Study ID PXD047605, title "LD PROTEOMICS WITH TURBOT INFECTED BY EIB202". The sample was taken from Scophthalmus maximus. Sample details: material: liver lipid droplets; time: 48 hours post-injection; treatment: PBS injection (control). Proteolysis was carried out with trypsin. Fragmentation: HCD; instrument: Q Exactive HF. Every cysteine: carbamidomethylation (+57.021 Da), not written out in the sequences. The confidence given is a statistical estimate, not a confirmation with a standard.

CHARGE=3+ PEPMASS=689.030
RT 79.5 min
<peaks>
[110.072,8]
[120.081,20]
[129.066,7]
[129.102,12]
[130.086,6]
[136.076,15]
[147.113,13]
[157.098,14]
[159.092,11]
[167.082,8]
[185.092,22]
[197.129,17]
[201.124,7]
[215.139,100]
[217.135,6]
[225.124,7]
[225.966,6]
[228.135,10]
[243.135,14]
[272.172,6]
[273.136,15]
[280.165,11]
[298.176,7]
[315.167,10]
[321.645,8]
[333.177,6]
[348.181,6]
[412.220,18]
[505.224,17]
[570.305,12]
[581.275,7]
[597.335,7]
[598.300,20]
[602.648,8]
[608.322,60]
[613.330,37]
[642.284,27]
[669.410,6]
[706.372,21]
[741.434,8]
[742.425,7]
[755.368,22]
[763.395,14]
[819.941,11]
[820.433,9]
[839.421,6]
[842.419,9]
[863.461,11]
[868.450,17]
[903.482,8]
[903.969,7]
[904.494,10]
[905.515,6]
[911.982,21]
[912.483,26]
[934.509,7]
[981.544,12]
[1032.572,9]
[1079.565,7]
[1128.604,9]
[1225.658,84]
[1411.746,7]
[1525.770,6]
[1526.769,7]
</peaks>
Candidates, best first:
* EIPSINWPFLLLHGDADK: firm
Theoretical neutral mass: 2064.0680 Da | Protein match: Monoglyceride lipase (mgll, A0A2U9BYP7)
What each peak is: 110.072: imm(H) | 120.081: imm(F) | 129.102: y1-H2O+ | 130.086: y1-NH3+ | 147.113: y1+ | 157.098: internal PS-CO | 159.092: imm(W) | 167.082: internal PS-H2O | 185.092: internal PS | 201.124: internal SI | 215.139: a2+ | 225.124: b2-H2O+ | 228.135: internal IN | 243.135: b2+ | 280.165: internal IPS-H2O | 298.176: internal IPS | 315.167: y3-H2O+ | 321.645: y6++ | 333.177: y3+ | 412.220: internal PSIN | 505.224: y5+ | 598.300: internal PSINW | 608.322: y16+++ | 613.330: y11++ | 642.284: y6+ | 706.372: y12++ | 755.368: y7+ | 763.395: y13++ | 819.941: y14++ | 863.461: y15++ | 868.450: y8+ | 911.982: y16++ | 912.483: y16++ isotope | 981.544: y9+ | 1128.604: y10+ | 1225.658: y11+ | 1411.746: y12+ | 1525.770: y13+ | 1526.769: y13+ isotope